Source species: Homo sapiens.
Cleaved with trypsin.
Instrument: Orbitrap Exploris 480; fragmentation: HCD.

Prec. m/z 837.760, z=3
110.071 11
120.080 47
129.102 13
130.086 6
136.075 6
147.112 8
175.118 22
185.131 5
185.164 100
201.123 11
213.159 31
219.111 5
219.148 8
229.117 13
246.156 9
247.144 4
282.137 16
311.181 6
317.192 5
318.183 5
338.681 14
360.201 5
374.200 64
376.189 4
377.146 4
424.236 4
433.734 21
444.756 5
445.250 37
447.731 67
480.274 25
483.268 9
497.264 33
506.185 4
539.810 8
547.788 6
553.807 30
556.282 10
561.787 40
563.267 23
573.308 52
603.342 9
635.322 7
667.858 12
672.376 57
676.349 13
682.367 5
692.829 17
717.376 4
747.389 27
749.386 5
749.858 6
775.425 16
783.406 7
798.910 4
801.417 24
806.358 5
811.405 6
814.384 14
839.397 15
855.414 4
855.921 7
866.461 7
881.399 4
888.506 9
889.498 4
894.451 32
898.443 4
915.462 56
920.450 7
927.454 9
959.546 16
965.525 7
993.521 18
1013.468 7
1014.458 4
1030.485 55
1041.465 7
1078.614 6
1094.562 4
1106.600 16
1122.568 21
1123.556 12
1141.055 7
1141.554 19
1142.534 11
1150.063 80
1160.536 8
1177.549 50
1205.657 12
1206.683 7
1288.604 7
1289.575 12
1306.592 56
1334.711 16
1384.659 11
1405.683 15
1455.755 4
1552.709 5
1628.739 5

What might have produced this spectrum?
LVPGRHDIAFVEFDNEVQAGAAR
Assignment confidence: 0.99
Alternative assignments: n/a

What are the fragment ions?
175.118 -> y1; 246.156 -> y2; 317.192 -> y3; 445.250 -> y5; 573.308 -> y6; 672.376 -> y7; 801.417 -> y8; 915.462 -> y9; 1030.485 -> y10; 1177.549 -> y11; 1306.592 -> y12; 1405.683 -> y13; 1552.709 -> y14; 1150.063 -> y21^2; 213.159 -> b2; 775.425 -> b7; 888.506 -> b8; 444.756 -> b8^2; 959.546 -> b9; 480.274 -> b9^2; 1106.600 -> b10; 553.807 -> b10^2; 1205.657 -> b11; 603.342 -> b11^2; 1334.711 -> b12; 667.858 -> b12^2; 798.910 -> b14^2; 855.921 -> b15^2; 920.450 -> b16^2; 556.282 -> y6-NH3; 783.406 -> y8-H2O; 898.443 -> y9-NH3; 1013.468 -> y10-NH3; 1160.536 -> y11-NH3; 1288.604 -> y12-H2O; 1289.575 -> y12-NH3; 1141.055 -> y21-H2O^2; 1141.554 -> y21-NH3^2; 185.164 -> a2; 1078.614 -> a10; 201.123 -> int DI-CO; 219.111 -> int AF; 219.148 -> int FV-CO; 229.117 -> int DI; 247.144 -> int FV; 311.181 -> int PGR; 318.183 -> int AFV; 377.146 -> int FDN; 506.185 -> int EFDN; 563.267 -> int PGRHD; 676.349 -> int PGRHDI; 110.071 -> immonium H; 120.080 -> immonium F

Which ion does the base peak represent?
The m/z 185.164 peak is a2, meaning the first 2 residues (LV), charge 1+, minus CO.

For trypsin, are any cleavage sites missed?
The peptide has 1, after R5.

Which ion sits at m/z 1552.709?
You are looking at y14 at m/z 1552.709, which corresponds to the last 14 residues (FVEFDNEVQAGAAR), charge 1+.